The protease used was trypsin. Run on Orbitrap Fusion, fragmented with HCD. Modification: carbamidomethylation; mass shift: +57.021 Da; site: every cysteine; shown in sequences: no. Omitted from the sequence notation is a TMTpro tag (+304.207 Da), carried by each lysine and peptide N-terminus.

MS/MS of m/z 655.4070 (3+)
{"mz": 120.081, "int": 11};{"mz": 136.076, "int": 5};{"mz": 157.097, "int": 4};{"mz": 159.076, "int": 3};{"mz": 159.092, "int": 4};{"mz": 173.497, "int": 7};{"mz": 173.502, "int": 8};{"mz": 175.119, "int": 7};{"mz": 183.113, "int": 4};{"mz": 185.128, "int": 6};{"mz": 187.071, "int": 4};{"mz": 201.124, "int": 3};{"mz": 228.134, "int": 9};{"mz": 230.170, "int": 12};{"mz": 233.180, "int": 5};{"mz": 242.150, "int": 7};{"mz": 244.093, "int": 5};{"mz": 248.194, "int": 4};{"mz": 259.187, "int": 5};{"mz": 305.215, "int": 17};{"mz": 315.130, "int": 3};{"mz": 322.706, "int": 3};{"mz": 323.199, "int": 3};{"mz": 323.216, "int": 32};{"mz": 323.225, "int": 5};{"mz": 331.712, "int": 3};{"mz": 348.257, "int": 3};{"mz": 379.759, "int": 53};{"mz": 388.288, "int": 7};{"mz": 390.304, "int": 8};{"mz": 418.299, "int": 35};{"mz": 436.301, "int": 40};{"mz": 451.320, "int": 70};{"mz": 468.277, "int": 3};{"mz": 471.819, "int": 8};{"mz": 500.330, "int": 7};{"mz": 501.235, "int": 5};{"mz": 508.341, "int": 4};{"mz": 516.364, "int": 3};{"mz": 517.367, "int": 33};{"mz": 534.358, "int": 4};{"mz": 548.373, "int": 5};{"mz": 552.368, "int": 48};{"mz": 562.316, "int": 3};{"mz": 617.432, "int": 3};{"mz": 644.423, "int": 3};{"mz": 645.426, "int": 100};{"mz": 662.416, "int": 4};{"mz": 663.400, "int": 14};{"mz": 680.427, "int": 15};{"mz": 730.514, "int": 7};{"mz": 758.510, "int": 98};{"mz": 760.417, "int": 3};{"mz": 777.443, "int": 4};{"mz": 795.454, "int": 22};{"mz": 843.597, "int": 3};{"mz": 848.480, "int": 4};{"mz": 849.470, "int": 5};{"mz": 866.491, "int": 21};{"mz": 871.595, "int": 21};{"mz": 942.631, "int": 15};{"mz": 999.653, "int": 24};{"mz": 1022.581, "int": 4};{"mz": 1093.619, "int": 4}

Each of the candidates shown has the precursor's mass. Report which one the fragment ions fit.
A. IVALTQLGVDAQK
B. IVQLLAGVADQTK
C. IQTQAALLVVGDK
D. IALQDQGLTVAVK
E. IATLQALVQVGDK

Answer: B

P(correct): 99%
Fragment annotation:
y1: 451.320
y2: 552.368
y3: 680.427
y4: 795.454
y5: 866.491
y7: 1022.581
y8: 1093.619
b1: 418.299
b2: 517.367
b3: 645.426
b4: 758.510
b5: 871.595
b6: 942.631
b7: 999.653
y2-H2O: 534.358
y3-H2O: 662.416
y3-NH3: 663.400
y3-H2O²⁺: 331.712
y4-H2O: 777.443
y5-H2O: 848.480
y5-NH3: 849.470
a1: 390.304
a3: 617.432
a4: 730.514
a5: 843.597
int GV: 157.097
int AD-CO: 159.076
int LA: 185.128
int AD: 187.071
int VQ: 228.134
int QL: 242.150
int DQ: 244.093
int ADQ: 315.130
intact tag: 305.215